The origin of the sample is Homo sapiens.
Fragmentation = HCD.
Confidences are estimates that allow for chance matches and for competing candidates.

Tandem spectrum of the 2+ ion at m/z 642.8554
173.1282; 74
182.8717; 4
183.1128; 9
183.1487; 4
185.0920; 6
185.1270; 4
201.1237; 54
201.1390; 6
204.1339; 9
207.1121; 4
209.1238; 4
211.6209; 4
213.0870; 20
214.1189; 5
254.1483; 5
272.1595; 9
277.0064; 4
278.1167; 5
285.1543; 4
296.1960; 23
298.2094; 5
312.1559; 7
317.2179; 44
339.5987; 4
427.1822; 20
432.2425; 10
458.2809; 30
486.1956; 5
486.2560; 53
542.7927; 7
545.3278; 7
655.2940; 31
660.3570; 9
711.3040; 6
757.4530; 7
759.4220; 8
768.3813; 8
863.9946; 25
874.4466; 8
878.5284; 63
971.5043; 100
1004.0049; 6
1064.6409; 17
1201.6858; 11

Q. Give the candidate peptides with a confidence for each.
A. ISIPDVDLDLKG (0.99)

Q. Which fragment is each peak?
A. 173.13 a2, 183.11 b2-H2O, 185.09 int(PD-CO), 201.12 b2, 204.13 y2, 213.09 int(PD), 296.20 b3-H2O, 312.16 int(PDV), 317.22 y3, 427.18 int(PDVD), 432.24 y4, 486.26 y9++, 542.79 y10++, 545.33 y5, 655.29 int(PDVDLD), 660.36 y6, 759.42 y7, 874.45 y8, 971.50 y9

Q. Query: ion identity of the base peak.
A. The ion at m/z 971.5043 is y9, corresponding to the last 9 residues (PDVDLDLKG), charge 1+.

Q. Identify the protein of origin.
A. Neuroblast differentiation-associated protein AHNAK (AHNAK, Q09666), residues 4849 to 4860.

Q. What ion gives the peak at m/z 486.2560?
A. Peak m/z 486.2560 -> y9++: the last 9 residues (PDVDLDLKG), charge 2+.

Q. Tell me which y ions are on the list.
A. y2, y3, y4, y5, y6, y7, y8, y9 and y10.